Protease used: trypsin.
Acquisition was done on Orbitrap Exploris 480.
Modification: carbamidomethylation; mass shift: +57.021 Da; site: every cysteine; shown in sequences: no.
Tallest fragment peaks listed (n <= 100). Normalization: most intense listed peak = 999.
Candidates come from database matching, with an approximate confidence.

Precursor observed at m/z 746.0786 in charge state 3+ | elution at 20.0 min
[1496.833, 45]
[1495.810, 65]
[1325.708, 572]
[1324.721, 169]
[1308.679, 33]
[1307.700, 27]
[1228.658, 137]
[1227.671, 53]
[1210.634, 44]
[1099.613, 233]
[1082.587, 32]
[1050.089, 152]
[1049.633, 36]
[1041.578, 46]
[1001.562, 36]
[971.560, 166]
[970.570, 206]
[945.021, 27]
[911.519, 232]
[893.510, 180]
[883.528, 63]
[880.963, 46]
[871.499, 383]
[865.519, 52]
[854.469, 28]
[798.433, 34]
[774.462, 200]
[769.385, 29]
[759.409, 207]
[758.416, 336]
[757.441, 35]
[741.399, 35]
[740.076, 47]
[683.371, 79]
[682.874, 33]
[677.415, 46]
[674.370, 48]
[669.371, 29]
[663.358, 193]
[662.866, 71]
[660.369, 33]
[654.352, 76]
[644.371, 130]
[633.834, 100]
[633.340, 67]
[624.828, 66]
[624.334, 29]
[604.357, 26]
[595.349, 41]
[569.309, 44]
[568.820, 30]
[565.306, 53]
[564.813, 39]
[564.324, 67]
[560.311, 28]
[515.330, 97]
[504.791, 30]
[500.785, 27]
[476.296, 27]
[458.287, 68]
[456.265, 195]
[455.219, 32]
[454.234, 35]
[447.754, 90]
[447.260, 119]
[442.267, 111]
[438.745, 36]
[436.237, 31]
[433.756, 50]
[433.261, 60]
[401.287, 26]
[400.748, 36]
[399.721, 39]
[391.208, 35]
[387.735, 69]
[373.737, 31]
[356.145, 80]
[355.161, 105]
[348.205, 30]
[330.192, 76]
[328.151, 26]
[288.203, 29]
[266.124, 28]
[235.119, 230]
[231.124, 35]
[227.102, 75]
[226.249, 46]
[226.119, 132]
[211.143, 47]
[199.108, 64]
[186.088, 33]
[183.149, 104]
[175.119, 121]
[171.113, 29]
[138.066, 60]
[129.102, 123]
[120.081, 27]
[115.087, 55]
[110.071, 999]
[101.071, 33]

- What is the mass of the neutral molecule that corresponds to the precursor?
  It comes to 2235.214 Da, via (m/z − 1.00728) × 3.

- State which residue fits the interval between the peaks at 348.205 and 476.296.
  Gap 128.091: lysine (K), residue mass 128.095.

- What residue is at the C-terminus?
  Arginine, R.

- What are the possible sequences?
  * HPIKHQGLPQ[Deamidated]EVLNENLLR | 98%

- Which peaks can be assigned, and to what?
  110.071,imm(H)
1325.708,y11
871.499,y7
758.416,y6
1099.613,y9
911.519,b8
235.119,b2
970.570,y8
456.265,b8^2
663.358,y11^2
893.510,b8-18
1050.089,y18^2
1228.658,y10
644.371,y5
175.119,y1
447.260,b8-18^2
183.149,int PI-28
633.834,b11^2
515.330,y4
447.754,b8-17^2
356.145,int PQ[Deamidated]E
683.371,b12^2
330.192,b3-18
654.352,y11-18^2
227.102,int PQ[Deamidated]
458.287,b4-18
624.828,b11-18^2
1495.810,y13
199.108,int PQ[Deamidated]-28
883.528,a8
674.370,b12-18^2
740.076,precursor-18^3
211.143,int PI
1041.578,y18-17^2
880.963,y15^2
1210.634,y10-18
569.309,b10^2
595.349,b5-18
399.721,b7^2
1001.562,y17^2
741.399,y6-17
391.208,b7-17^2
798.433,b7
101.071,imm(Q)
186.088,int QG
1308.679,y11-17
1082.587,y9-17
504.791,b9^2
348.205,b3
171.113,int GL
288.203,y2
854.469,y7-17
560.311,b10-18^2
266.124,int HQ
1307.700,y11-18
945.021,y16^2
476.296,b4
604.357,int PIKHQ
401.287,y3

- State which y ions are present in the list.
  y1, y2, y3, y4, y5, y6, y7, y8, y9, y10, y11, y13, y15, y16, y17 and y18.

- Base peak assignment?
  m/z 110.071 is imm(H): the immonium ion of histidine.

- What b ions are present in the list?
  b2, b3, b4, b7, b8, b9, b10, b11 and b12.

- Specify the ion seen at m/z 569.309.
  The identity of the m/z 569.309 peak is b10^2: the first 10 residues (HPIKHQGLPQ), charge 2+.